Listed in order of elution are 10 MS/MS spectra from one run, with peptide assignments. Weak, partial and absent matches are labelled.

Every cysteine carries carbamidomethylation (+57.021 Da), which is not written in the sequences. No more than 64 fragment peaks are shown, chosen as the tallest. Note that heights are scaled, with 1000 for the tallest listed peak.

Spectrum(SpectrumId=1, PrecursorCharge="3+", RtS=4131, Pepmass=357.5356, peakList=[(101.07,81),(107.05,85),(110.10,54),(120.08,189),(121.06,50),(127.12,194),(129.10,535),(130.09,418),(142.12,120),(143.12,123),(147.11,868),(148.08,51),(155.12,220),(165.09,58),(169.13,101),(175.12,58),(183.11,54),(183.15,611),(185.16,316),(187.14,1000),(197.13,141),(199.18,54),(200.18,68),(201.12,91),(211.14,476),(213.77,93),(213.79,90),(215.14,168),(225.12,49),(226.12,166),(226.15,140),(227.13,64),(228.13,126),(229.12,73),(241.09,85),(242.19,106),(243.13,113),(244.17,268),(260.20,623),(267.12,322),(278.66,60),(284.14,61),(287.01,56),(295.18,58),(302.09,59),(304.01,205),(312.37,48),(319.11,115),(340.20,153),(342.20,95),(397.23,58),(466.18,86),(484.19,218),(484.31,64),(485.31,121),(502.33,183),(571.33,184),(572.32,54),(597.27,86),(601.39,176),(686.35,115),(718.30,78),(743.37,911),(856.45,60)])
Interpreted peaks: 147.11 -> y1 +K, 260.20 -> y2 +L, 187.14 -> y3(2+) +L, 244.17 -> y4(2+) +N, 226.12 -> b2 +QP, 129.10 -> y1-H2O, 130.09 -> y1-NH3, 242.19 -> y2-H2O, 101.07 -> a1
Peptide: QPTEQNLLK [uncertain]

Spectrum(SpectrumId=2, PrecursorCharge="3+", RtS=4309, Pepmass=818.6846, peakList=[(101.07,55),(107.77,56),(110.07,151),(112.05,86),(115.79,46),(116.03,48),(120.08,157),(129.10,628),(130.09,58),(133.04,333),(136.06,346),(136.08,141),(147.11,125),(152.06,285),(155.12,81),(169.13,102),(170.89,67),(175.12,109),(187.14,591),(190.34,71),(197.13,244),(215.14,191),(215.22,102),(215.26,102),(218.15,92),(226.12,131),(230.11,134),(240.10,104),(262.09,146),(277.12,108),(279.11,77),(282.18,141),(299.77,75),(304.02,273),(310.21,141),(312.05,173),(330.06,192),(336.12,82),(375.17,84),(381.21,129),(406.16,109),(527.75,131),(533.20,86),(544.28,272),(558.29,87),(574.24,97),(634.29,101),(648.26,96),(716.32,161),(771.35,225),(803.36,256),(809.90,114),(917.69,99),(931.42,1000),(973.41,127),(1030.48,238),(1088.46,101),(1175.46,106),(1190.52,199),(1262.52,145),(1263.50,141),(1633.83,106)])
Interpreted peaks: no assignments
Peptide: unknown

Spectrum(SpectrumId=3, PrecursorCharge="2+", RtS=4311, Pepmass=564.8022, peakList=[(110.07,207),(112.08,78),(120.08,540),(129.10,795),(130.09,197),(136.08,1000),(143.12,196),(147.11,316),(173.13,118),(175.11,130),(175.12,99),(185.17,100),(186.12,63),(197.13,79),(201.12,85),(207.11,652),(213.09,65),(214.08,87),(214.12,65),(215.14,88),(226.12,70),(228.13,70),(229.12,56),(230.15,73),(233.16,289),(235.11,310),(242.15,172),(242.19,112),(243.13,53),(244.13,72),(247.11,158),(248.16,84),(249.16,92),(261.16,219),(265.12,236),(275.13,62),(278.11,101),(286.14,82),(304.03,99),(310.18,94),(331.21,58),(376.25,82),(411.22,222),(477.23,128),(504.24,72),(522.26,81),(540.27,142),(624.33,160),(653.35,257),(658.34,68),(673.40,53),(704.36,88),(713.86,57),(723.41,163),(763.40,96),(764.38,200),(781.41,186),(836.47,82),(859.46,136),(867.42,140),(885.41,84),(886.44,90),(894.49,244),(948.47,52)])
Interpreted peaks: 147.11 -> y1 +K, 310.18 -> y2 +Y, 411.22 -> y3 +T, 540.27 -> y4 +E, 653.35 -> y5 +I, 781.41 -> y6 +Q, 894.49 -> y7 +L, 235.11 -> b2 +AY, 129.10 -> y1-H2O, 130.09 -> y1-NH3, 522.26 -> y4-H2O, 763.40 -> y6-H2O, 764.38 -> y6-NH3, 207.11 -> a2, 136.08 -> imm. Y
Peptide: AYLQIETYK [secure]
Formula: C53H81N11O16
From protein: Type I restriction enzyme endonuclease subunit (hsdR, A0AAI8QI75)

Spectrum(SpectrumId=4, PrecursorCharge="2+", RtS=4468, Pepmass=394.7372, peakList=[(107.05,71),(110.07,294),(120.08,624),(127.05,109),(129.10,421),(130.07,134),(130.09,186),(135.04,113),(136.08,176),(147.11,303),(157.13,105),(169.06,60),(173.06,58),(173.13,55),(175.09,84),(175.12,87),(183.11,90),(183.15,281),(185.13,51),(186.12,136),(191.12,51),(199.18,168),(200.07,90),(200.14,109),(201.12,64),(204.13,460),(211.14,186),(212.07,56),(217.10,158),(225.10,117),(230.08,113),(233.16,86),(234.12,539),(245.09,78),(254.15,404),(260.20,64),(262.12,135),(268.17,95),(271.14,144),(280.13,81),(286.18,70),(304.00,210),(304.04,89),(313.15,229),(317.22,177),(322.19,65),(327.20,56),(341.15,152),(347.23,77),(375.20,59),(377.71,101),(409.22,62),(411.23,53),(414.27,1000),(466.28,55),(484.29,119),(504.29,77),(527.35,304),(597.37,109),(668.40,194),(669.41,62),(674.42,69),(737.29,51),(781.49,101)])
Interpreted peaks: 147.11 -> y1 +K, 204.13 -> y2 +G, 375.20 -> y4 +GN, 200.14 -> b2 +KA, 414.27 -> b4 +IT, 129.10 -> y1-H2O, 130.09 -> y1-NH3, 186.12 -> y2-H2O, 183.11 -> b2-NH3, 268.17 -> int(AIT-H2O), 286.18 -> int(AIT)
Peptide: KAITGNGK [outside chance]

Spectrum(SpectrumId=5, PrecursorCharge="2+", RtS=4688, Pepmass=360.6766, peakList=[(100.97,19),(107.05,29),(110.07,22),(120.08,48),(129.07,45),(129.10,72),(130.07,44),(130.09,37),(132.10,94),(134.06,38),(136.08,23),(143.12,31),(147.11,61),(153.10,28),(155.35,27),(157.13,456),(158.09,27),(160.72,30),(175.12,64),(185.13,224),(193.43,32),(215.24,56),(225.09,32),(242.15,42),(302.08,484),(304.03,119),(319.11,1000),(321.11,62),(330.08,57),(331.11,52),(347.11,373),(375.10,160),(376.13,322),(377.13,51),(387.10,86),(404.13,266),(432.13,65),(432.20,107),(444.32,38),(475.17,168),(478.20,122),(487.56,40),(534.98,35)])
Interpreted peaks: no assignments
Peptide: no confident match

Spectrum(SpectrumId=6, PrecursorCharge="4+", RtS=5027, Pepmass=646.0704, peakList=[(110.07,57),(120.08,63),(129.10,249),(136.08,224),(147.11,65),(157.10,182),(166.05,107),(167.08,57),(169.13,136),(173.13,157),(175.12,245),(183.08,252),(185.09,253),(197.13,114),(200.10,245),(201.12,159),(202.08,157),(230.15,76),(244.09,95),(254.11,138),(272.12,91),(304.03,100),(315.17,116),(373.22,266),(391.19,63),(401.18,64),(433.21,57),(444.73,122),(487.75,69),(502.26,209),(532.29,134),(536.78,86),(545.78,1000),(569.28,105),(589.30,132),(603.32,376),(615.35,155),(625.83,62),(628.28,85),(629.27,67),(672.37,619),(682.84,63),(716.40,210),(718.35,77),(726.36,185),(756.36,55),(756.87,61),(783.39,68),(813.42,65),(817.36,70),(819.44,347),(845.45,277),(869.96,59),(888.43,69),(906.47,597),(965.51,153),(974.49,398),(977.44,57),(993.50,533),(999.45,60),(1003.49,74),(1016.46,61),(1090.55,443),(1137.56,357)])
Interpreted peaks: no assignments
Peptide: not identified
Some peaks fit a peptide that may have been co-isolated: LSPSSFGLEPTR, 2+, precursor 645.84. Ions: 175.12 -> y1, 201.12 -> b2, 373.22 -> y3, 502.26 -> y4, 615.35 -> y5, 672.37 -> y6, 819.44 -> y7, 906.47 -> y8, 993.50 -> y9, 1090.55 -> y10

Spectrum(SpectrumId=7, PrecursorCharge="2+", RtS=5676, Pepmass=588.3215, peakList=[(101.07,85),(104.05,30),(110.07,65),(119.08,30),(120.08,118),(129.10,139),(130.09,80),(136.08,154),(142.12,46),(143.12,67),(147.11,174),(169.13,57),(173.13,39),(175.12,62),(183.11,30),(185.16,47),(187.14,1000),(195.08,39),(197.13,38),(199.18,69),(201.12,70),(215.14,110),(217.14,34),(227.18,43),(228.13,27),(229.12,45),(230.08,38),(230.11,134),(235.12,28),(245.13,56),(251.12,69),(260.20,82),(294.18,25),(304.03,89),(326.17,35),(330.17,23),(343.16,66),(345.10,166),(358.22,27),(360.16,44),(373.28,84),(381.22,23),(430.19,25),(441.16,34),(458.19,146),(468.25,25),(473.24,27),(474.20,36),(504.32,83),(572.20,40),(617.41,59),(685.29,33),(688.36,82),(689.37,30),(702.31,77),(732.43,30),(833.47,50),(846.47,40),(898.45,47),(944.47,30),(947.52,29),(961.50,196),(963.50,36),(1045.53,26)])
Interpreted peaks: no assignments
Peptide: unidentified

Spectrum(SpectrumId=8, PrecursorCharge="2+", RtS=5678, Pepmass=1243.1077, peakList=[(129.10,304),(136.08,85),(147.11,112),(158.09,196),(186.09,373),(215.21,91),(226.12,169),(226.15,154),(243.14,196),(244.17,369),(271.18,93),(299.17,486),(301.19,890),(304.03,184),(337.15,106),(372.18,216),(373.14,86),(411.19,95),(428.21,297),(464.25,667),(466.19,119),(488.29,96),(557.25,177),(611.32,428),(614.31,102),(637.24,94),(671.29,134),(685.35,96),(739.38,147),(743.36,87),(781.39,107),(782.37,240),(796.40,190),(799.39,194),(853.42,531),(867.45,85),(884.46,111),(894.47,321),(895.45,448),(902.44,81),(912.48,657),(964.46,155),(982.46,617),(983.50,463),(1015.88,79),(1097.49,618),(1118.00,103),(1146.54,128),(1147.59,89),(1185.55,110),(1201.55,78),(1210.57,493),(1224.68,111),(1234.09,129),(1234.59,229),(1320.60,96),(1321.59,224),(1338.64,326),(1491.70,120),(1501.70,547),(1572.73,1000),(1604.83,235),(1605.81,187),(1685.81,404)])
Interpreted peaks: no assignments
Peptide: unknown
Some peaks fit a peptide that may have been co-isolated: NALEENKIAYQIDEGGGAFYGPK, 2+, precursor 1242.61. Ions: 147.11 -> y1, 186.09 -> b2, 244.17 -> y2, 299.17 -> b3, 301.19 -> y3, 428.21 -> b4, 464.25 -> y4, 557.25 -> b5, 611.32 -> y5, 671.29 -> b6, 739.38 -> y7, 796.40 -> y8, 799.39 -> b7, 853.42 -> y9, 912.48 -> b8, 982.46 -> y10, 1097.49 -> y11, 1210.57 -> y12, 1338.64 -> y13, 1501.70 -> y14, 1572.73 -> y15, 1685.81 -> y16

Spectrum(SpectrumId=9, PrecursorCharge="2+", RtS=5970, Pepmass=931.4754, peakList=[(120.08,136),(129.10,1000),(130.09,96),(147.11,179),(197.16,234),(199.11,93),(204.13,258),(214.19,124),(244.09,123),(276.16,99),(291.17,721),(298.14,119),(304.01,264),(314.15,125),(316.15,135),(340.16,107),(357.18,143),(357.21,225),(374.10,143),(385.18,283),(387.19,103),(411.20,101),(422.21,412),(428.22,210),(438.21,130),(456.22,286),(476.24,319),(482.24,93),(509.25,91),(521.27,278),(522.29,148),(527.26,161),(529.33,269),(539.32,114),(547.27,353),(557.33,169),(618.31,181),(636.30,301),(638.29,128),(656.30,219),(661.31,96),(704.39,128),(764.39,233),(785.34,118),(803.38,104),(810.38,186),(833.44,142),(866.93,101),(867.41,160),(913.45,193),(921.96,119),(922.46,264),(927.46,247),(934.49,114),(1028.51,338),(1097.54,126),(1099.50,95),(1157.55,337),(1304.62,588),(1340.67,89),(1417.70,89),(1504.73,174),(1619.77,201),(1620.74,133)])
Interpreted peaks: no assignments
Peptide: unknown

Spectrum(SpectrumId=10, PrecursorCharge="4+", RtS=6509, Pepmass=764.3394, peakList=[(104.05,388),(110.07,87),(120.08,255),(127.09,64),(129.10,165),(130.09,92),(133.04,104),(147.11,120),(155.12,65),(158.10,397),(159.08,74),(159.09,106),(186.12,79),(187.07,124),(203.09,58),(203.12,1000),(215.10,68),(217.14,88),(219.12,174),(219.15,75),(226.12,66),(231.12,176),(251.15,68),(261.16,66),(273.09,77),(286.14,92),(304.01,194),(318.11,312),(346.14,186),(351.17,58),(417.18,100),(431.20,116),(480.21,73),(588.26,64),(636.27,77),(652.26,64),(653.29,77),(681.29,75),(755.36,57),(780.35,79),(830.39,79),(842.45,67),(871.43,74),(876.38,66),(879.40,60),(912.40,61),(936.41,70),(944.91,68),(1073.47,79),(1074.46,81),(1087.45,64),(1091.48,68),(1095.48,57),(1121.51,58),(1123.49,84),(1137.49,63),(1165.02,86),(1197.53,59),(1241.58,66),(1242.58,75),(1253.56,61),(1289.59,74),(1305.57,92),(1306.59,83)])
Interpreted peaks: no assignments
Peptide: no peptide assigned

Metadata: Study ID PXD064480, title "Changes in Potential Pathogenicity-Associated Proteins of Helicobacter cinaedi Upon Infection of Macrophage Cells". Source species: Helicobacter cinaedi CCUG 18818 = ATCC BAA-847. Sample conditions: strain: ATCC BAA-847. Proteolytic enzyme: trypsin. The data come from Q Exactive HF.